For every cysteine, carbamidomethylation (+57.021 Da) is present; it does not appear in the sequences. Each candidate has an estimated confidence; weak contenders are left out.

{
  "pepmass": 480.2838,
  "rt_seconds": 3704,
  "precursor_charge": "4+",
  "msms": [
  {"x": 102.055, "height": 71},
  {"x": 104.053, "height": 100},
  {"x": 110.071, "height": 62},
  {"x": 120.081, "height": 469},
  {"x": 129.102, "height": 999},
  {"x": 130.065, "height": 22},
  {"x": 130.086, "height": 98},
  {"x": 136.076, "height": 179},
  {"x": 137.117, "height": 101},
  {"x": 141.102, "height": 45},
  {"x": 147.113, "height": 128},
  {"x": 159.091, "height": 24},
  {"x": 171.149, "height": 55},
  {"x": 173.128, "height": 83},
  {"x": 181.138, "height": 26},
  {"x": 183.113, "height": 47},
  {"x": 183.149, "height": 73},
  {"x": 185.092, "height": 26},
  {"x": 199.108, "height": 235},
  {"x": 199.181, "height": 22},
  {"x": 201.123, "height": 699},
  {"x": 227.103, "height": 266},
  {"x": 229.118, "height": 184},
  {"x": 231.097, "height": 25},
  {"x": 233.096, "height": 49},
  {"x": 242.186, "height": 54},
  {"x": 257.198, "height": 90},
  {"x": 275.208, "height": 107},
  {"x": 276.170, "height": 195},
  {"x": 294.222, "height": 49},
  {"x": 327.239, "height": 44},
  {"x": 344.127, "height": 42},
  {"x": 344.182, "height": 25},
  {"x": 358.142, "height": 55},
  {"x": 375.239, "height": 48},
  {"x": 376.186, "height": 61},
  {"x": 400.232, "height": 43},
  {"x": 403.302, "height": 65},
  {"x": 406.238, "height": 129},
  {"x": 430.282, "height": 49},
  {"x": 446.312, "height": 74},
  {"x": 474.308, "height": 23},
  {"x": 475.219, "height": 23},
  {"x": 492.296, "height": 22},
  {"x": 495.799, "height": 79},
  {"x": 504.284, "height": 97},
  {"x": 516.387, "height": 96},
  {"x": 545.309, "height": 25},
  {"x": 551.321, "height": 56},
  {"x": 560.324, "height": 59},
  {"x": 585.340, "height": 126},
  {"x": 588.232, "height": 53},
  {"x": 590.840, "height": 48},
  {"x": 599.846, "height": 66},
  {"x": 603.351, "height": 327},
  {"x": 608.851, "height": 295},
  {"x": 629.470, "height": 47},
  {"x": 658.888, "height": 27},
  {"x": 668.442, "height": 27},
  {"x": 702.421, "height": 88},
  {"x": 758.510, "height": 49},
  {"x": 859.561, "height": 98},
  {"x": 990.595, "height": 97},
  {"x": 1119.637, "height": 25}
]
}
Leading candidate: DLFKVVPEMTEILKKK
Estimated confidence: 0.99
Modifications: none; Precursor mass error: +2.7 ppm; Intensity explained: 85%; Bonds covered: 14 of 15; Taxon: Homo sapiens; Neutral mass: 1917.106 Da
Explained peaks: {"102.06": "E immonium", "104.05": "M immonium", "120.08": "F immonium", "129.10": "y1-H2O", "130.09": "y1-NH3", "147.11": "y1", "199.11": "internal PE-CO", "201.12": "a2", "227.10": "internal PE", "229.12": "b2", "231.10": "internal TE", "233.10": "internal MT", "242.19": "internal LK", "257.20": "y2-H2O", "275.21": "y2", "276.17": "internal FK", "327.24": "internal KVV", "344.18": "internal TEI", "358.14": "internal PEM", "375.24": "internal FKV", "376.19": "b3", "400.23": "b7 2+", "403.30": "y3", "406.24": "y10 3+", "430.28": "y7 2+", "474.31": "internal FKVV", "475.22": "internal MTEI", "495.80": "y8 2+", "504.28": "b4", "516.39": "y4", "551.32": "y9-H2O 2+", "560.32": "y9 2+", "585.34": "b5-H2O", "588.23": "internal PEMTE", "599.85": "y10-H2O 2+", "603.35": "b5", "608.85": "y10 2+", "629.47": "y5", "702.42": "b6", "758.51": "y6", "859.56": "y7", "990.60": "y8", "1119.64": "y9"}

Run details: Sample from Homo sapiens. Conditions of this sample: strain: MCF-7; material: cell lysate; method: SILAC, Q Exactive; silac pair: MCF-7 vs MCF-7 control. How were the ions fragmented? By HCD.